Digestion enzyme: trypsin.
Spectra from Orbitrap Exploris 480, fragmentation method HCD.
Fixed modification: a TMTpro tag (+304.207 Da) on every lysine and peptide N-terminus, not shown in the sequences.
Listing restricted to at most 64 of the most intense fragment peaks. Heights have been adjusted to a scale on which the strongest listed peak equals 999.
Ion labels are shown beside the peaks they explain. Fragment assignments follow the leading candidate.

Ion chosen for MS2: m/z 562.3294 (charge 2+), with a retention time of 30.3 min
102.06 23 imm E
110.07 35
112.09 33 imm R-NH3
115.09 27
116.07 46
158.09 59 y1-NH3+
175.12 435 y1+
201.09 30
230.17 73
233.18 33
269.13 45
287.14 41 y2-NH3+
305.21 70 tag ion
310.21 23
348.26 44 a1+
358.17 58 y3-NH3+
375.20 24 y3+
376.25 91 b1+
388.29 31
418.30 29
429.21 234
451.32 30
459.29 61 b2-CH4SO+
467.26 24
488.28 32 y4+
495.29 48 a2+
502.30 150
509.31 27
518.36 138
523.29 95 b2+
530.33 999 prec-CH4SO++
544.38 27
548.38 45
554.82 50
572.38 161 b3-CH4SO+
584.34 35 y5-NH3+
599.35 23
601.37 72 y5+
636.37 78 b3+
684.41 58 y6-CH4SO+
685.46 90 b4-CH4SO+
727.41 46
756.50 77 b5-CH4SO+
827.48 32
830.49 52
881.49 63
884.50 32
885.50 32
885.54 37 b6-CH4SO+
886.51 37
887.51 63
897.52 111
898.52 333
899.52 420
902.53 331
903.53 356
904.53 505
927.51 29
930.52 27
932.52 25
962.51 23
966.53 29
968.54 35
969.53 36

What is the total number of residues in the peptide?
It has 7 residues.

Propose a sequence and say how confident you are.
AM[Oxidation]ILAER - secure, 99%